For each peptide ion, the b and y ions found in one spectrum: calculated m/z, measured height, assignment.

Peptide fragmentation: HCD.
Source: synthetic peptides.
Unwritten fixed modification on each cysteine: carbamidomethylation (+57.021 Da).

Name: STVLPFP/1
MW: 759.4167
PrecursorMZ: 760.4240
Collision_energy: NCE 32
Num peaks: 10
116.0706 3 y1+
189.0870 1 b2+
263.1390 5 y2+
288.1554 27 b3+
360.1918 100 y3+
401.2395 17 b4+
473.2758 12 y4+
498.2922 7 b5+
572.3442 1 y5+
645.3607 11 b6+

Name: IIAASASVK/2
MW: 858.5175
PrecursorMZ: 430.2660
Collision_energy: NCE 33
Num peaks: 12
147.1128 18 y1+
227.1754 18 b2+
246.1812 10 y2+
298.2125 2 b3+
317.1819 1 y7++
333.2133 18 y3+
404.2504 7 y4+
491.2824 15 y5+
562.3195 19 y6+
614.3508 1 b7+
633.3566 100 y7+
746.4407 20 y8+

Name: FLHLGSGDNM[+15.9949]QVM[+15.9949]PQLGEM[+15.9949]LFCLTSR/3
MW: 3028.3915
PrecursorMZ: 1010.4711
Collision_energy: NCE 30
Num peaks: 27
175.1190 24 y1+
262.1510 24 y2+
363.1987 30 y3+
398.2187 45 b3+
476.2827 17 y4+
511.3027 19 b4+
544.7451 32 b10++
608.7744 33 b11++
636.3134 43 y5+
655.3562 10 b6+
658.3086 22 b12++
731.8263 11 b13++
783.3818 52 y6+
784.3840 100 y13++
827.4046 19 b8+
896.4658 29 y7+
941.4476 20 b9+
1043.5012 20 y8+
1088.4829 18 b10+
1216.5415 25 b11+
1229.5653 80 y10+
1231.5446 13 y21++
1315.6100 32 b12+
1316.5973 31 y23++
1342.6494 41 y11+
1462.6454 51 b13+
1567.7607 62 y13+

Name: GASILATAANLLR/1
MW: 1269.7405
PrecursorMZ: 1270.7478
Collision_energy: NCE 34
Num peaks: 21
175.1190 100 y1+
216.0979 7 b3+
288.2030 14 y2+
329.1819 21 b4+
401.2871 13 y3+
442.2660 12 b5+
513.3031 11 b6+
515.3300 10 y4+
586.3671 15 y5+
614.3508 10 b7+
657.4042 18 y6+
685.3879 9 b8+
756.4250 10 b9+
758.4519 5 y7+
829.4890 6 y8+
870.4680 7 b10+
942.5731 6 y9+
983.5520 16 b11+
1055.6571 6 y10+
1096.6361 3 b12+
1142.6892 3 y11+

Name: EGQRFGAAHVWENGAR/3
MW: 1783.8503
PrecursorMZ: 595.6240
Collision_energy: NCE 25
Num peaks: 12
175.1190 5 y1+
417.2205 4 y4+
477.7307 100 b9++
484.7385 11 y8++
527.2649 63 b10++
546.2631 19 y5+
620.3045 6 b11++
684.8258 6 b12++
732.3423 80 y6+
817.3951 30 b8+
831.4108 33 y7+
954.4540 6 b9+

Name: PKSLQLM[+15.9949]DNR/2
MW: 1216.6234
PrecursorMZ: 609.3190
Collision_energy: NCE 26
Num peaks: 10
226.1550 57 b2+
289.1619 74 y2+
313.1870 9 b3+
404.1888 9 y3+
560.7926 41 y9++
664.3083 28 y5+
792.3669 13 y6+
905.4509 11 y7+
929.4761 37 b8+
992.4830 100 y8+

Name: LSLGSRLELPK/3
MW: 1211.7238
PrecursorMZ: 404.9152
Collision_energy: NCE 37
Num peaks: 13
147.1128 31 y1+
201.1234 19 b2+
244.1656 100 y2+
357.2496 5 y3+
371.2289 4 b4+
450.2691 9 y8++
506.8111 5 y9++
550.3271 7 y10++
614.3621 5 b6+
755.4774 1 y6+
842.5094 2 y7+
856.4887 37 b8+
899.5309 23 y8+

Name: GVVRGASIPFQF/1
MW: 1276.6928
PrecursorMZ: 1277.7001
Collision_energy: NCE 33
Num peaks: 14
157.0972 4 b2+
256.1656 12 b3+
294.1448 30 y2+
412.2667 51 b4+
441.2133 7 y3+
469.2881 6 b5+
538.2660 100 y4+
540.3253 11 b6+
627.3573 37 b7+
651.3501 10 y5+
740.4413 38 b8+
984.5625 10 b10+
1022.5418 7 y9+
1112.6211 40 b11+

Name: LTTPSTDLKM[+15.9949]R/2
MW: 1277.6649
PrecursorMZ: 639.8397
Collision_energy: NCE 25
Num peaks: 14
175.1190 4 y1+
215.1390 11 b2+
433.7237 4 y7++
450.2493 11 y3+
482.2500 100 y8++
532.7739 74 y9++
563.3334 6 y4+
583.2977 13 y10++
678.3604 2 y5+
779.4080 4 y6+
866.4400 5 y7+
963.4928 56 y8+
1064.5405 14 y9+
1165.5881 1 y10+

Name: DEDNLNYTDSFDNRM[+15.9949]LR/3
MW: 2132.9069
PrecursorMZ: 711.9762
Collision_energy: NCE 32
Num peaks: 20
175.1190 39 y1+
245.0768 69 b2+
288.2030 4 y2+
353.1949 28 y5++
360.1038 28 b3+
410.7083 5 y6++
435.2384 4 y3+
474.1467 20 b4+
527.7585 59 y8++
585.2720 14 y9++
587.2308 20 b5+
635.7959 46 y10++
705.3824 15 y5+
717.3275 65 y11++
774.3490 100 y12++
820.4094 4 y6+
830.8911 34 y13++
887.9125 26 y14++
945.4260 32 y15++
1054.5099 3 y8+

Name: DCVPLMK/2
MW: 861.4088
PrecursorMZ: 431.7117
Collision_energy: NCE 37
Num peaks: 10
147.1128 41 y1+
244.6487 4 y4++
276.0649 61 b2+
278.1533 100 y2+
375.1333 3 b3+
391.2374 23 y3+
472.1860 1 b4+
488.2901 93 y4+
587.3585 20 y5+
747.3892 1 y6+